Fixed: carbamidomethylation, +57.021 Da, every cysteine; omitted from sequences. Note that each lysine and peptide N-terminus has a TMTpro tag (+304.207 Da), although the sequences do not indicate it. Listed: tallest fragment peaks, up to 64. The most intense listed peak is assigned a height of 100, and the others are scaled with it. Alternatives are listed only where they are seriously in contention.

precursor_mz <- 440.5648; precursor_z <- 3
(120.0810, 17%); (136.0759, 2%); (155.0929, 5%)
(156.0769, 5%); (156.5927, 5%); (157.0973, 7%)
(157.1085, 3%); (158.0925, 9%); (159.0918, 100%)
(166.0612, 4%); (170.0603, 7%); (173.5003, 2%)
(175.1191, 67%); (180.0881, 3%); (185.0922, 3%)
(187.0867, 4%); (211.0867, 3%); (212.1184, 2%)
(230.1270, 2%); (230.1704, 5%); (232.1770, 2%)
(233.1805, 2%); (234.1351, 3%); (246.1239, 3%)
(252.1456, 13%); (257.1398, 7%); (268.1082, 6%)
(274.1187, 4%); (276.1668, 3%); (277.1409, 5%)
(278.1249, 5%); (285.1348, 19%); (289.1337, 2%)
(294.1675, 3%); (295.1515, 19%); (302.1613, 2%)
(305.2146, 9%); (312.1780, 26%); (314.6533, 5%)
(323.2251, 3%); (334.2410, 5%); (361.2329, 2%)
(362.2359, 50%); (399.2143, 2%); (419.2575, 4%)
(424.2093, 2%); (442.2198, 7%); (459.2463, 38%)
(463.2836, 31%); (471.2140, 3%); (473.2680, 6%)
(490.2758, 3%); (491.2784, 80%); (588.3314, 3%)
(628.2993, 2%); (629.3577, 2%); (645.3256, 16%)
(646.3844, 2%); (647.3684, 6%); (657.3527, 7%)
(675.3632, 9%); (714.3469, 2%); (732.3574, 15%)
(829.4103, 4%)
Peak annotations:
120.0810 imm. F
156.5927 y2(2+)
157.0973 PS-CO internal
157.1085 y1-H2O
158.0925 y1-NH3
159.0918 imm. W
175.1191 y1
185.0922 PS internal
230.1270 y3(2+)
246.1239 SW-CO internal
257.1398 FH-CO internal
274.1187 SW internal
277.1409 y6(3+)
285.1348 FH internal
294.1675 y2-H2O
295.1515 y2-NH3
305.2146 cleaved tag
312.1780 y2
314.6533 y4-NH3(2+)
334.2410 a1
362.2359 b1
442.2198 y3-NH3
459.2463 y3
463.2836 a2
471.2140 y7-NH3(2+)
473.2680 b2-H2O
491.2784 b2
588.3314 b3
628.2993 y4-NH3
645.3256 y4
647.3684 a4
657.3527 b4-H2O
675.3632 b4
714.3469 y5-H2O
732.3574 y5
829.4103 y6
Call: GEPSWFHR
Estimated confidence: almost certain
Modified residues: only the fixed ones
Matched intensity: 86%
Stretches of unproven order: none

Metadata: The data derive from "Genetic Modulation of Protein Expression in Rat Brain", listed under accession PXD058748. The sample under study is from Rattus norvegicus. Sample conditions: material: whole brain. The digesting enzyme was trypsin. The fragmentation method was HCD, and the measurements were made on Orbitrap Fusion.